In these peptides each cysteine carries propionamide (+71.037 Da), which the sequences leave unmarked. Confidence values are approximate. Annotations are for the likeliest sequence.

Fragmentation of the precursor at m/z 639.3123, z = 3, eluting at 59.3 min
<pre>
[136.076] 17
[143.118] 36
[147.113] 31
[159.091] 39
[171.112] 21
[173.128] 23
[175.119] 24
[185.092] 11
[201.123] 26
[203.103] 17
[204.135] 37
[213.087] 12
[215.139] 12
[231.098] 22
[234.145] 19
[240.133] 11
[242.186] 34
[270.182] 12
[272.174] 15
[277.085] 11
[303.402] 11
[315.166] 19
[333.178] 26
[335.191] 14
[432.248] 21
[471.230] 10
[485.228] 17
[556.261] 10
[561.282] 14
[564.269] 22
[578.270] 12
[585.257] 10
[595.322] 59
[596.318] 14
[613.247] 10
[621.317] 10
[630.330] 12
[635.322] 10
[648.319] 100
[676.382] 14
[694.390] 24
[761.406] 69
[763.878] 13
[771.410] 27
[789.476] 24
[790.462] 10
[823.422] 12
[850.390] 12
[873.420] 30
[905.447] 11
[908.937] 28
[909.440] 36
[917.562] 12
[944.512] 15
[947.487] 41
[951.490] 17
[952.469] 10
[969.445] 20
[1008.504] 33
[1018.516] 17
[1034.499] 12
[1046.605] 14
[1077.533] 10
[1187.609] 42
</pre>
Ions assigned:
y1: 147.113
y2: 204.135
y3: 333.178
y4: 432.248
y5: 561.282
y6: 648.319
y7: 761.406
y8: 947.487
y9: 1018.516
y13(2+): 763.878
b2: 277.085
b8: 969.445
b8(2+): 485.228
b9(2+): 578.270
y3-H2O: 315.166
b2-CH4SO: 213.087
b8-CH4SO: 905.447
Imm-W: 159.091
Assignment: M[+15.9949]EIHKNEAWLSEVEGK, probability 99%
Mods: oxidation on M1
Chemical formula: C83H130N22O28S
Share of listed intensity explained: 37%
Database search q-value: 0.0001
Measured neutral mass: 1914.915 Da
Order not fixed by the main ion series: M1-E2, H4-E7

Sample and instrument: The sample comes from Homo sapiens. Sample conditions: material: anti-Flag immunoprecipitate from whole-cell lysate; extract: Flag affinity pull-down, SDS-PAGE gel bands. Cleaved with trypsin. Fragmentation by HCD; spectra measured on Q Exactive HF.